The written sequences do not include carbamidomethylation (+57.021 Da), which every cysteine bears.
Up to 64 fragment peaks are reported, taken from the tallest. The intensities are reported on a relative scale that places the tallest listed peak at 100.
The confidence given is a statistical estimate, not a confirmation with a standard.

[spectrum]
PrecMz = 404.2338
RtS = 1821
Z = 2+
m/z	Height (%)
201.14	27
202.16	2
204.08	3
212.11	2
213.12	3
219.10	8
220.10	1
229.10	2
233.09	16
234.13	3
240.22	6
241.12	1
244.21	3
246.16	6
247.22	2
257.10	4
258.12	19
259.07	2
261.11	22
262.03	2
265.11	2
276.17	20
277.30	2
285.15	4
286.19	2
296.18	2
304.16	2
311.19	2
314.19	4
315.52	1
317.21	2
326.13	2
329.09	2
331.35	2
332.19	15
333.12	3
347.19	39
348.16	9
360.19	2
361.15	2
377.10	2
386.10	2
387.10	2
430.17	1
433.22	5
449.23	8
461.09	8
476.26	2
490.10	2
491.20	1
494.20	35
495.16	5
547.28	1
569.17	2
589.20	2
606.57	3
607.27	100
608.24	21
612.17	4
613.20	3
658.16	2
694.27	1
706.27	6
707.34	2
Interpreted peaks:
mz,ion
276.17,y2 +EK
347.19,y3 +A
494.20,y4 +F
607.27,y5 +L
201.14,b2 +TV
314.19,b3 +L
461.09,b4 +F
258.12,y2-18
476.26,y4-18
433.22,a4
495.16,y4 13C
608.24,y5 13C
Rank 1: TVLFAEK (50%) / TVIFAEK (50%)
Mass alone cannot separate the I and L versions.

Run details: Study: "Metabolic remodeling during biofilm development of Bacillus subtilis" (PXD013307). The sample originates from Bacillus subtilis subsp. subtilis NCIB 3610 = ATCC 6051 = DSM 10. Conditions of this sample: strain: NCIB 3610; material: pellicle biofilm cells; time: 28 h. The digest was prepared with trypsin. Spectra were acquired by HCD fragmentation. MS2 resolution: low (0.5 m/z tolerance).